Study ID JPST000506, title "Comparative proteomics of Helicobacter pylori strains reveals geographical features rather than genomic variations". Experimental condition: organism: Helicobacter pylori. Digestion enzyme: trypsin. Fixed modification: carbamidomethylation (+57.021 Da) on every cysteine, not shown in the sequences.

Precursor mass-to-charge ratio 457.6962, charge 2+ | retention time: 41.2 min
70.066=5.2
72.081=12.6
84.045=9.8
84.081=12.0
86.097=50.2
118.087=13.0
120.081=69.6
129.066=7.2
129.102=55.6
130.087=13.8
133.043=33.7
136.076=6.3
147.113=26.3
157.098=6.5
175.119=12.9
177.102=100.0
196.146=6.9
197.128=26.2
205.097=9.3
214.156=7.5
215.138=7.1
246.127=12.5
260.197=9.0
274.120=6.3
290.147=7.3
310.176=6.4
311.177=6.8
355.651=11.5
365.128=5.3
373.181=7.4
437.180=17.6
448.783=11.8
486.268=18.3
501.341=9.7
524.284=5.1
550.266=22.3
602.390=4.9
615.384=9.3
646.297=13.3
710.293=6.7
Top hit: GFCLM[Oxidation]DR
Confidence in the match: 99%
Modified residues: oxidation on M5; Chemical formula: C37H59N11O12S2; Calculated mass: 913.3786 Da; Mass error: -0.8 ppm; Share of listed intensity explained: 59%; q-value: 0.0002
Annotation:
70.066=5.2 [?]
72.081=12.6 [?]
84.045=9.8 [?]
84.081=12.0 [?]
86.097=50.2 [immonium L/I]
118.087=13.0 [?]
120.081=69.6 [immonium F]
129.066=7.2 [?]
129.102=55.6 [?]
130.087=13.8 [?]
133.043=33.7 [immonium C(cam)]
136.076=6.3 [?]
147.113=26.3 [?]
157.098=6.5 [?]
175.119=12.9 [y1]
177.102=100.0 [a2]
196.146=6.9 [?]
197.128=26.2 [?]
205.097=9.3 [b2]
214.156=7.5 [?]
215.138=7.1 [?]
246.127=12.5 [internal CL-CO]
260.197=9.0 [?]
274.120=6.3 [internal CL]
290.147=7.3 [y2]
310.176=6.4 [?]
311.177=6.8 [?]
355.651=11.5 [y5++]
365.128=5.3 [b3]
373.181=7.4 [y3-CH4SO]
437.180=17.6 [y3]
448.783=11.8 [?]
486.268=18.3 [y4-CH4SO]
501.341=9.7 [?]
524.284=5.1 [?]
550.266=22.3 [y4]
602.390=4.9 [?]
615.384=9.3 [?]
646.297=13.3 [y5-CH4SO]
710.293=6.7 [y5]